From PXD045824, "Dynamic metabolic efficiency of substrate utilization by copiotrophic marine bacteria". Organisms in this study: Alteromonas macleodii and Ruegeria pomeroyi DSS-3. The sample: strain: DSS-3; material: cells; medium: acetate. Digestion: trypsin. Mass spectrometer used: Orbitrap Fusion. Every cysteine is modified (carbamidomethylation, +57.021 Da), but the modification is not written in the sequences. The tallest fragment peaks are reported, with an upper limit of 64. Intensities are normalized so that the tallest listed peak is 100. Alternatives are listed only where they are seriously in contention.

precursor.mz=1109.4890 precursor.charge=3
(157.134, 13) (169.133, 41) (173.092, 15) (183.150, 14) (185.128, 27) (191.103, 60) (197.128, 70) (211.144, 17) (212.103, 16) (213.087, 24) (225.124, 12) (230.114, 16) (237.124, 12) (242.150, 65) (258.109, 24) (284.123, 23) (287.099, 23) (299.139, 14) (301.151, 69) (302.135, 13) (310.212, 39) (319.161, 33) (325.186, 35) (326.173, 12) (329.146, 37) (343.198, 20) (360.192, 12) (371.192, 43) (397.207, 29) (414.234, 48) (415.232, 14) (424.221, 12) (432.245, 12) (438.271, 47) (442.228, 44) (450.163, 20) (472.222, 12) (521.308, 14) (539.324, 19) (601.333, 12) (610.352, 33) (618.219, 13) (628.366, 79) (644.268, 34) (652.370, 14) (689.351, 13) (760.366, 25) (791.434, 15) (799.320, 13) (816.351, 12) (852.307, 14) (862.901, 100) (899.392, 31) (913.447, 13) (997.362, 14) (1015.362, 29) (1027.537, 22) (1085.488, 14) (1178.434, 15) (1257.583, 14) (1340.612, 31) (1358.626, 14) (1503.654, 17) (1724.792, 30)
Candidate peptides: {"LAADAPLNM[Oxidation]GDTATYYGGGDEGYTDYPVLQTA": 0.90}
Modified residues: oxidation on M9
Formula: C145H212N34O54S
Monoisotopic mass: 3325.4609 Da
Precursor error: -4.7 ppm
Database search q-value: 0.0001
Source protein: NADH-dependent flavin oxidoreductase, Oye family (SPO2615, Q5LQ81)
Organism: Ruegeria pomeroyi
Stretches of unproven order: L1-A2, A3-D4, P6-L7, N8-M9, G10-D11, T12-A13, Y15-D25, P27-V28, T31-A32
Peak annotations:
157.134 → a2
173.092 → y2-H2O
185.128 → b2
191.103 → y2
258.109 → AAD internal
284.123 → DAP internal
287.099 → GGGD internal
301.151 → y3-H2O
302.135 → y3-NH3
310.212 → PVL internal
319.161 → y3
325.186 → PLN internal
329.146 → AADA internal
343.198 → a4
360.192 → YPV internal
371.192 → b4
397.207 → DAPL internal
414.234 → y4-H2O
424.221 → b5-H2O
432.245 → y4
438.271 → PVLQ internal
442.228 → b5
472.222 → PLNM[Oxidation] internal
610.352 → y6-H2O
628.366 → y6
644.268 → PLNM[Oxidation]GD internal
652.370 → b7
791.434 → y7
913.447 → b9
1085.488 → b11
1257.583 → b13
1340.612 → b14-H2O
1358.626 → b14